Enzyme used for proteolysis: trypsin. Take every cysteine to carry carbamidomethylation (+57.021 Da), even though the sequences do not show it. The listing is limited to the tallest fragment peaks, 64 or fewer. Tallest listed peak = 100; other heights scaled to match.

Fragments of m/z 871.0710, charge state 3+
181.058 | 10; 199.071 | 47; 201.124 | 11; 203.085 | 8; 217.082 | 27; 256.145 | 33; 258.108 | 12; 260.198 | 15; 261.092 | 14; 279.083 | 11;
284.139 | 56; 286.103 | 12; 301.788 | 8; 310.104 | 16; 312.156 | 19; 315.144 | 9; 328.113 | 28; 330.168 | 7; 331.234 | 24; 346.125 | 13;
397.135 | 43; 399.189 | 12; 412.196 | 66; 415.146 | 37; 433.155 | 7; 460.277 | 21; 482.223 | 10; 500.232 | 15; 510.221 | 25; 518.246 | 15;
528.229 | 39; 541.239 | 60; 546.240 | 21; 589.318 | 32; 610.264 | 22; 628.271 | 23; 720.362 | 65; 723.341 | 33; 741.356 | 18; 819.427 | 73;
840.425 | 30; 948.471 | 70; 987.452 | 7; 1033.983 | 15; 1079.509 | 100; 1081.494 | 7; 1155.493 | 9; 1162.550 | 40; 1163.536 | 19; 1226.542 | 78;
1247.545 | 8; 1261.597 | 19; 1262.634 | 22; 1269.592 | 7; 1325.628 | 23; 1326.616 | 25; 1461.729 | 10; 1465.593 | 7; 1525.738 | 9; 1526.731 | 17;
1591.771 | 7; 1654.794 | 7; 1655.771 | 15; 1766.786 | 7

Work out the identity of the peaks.
* 199.07 = b2-H2O
* 201.12 = internal-SL
* 217.08 = b2
* 256.15 = internal-PW-CO
* 258.11 = internal-QE
* 260.20 = y2
* 261.09 = internal-ME
* 279.08 = internal-M[+15.9949]M
* 284.14 = internal-PW
* 312.16 = internal-ESL-H2O
* 315.14 = internal-WQ
* 328.11 = b3-H2O
* 330.17 = internal-ESL
* 331.23 = y3
* 346.13 = b3
* 412.20 = internal-PWQ
* 415.15 = b4-H2O
* 433.16 = b4
* 460.28 = y4
* 518.25 = a5
* 528.23 = b5-H2O
* 541.24 = internal-PWQE
* 546.24 = b5
* 589.32 = y5
* 628.27 = internal-PWQES
* 720.36 = y6
* 741.36 = internal-PWQESL
* 819.43 = y7
* 948.47 = y8
* 1079.51 = y9
* 1155.49 = b10-H2O
* 1162.55 = y10-CH4SO
* 1226.54 = y10
* 1325.63 = y11
* 1461.73 = y13-CH4SO
* 1525.74 = y13
* 1526.73 = y13 M+1
* 1654.79 = y14

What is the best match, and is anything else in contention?
ESESLPWQESLVM[+15.9949]MEVMEEALK
Probability: 0.98

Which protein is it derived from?
D-xylose 1-dehydrogenase (NADP(+), D-xylono-1,5-lactone-forming) (SMACR_02411, A0A8S8ZI70), residues 345 to 366.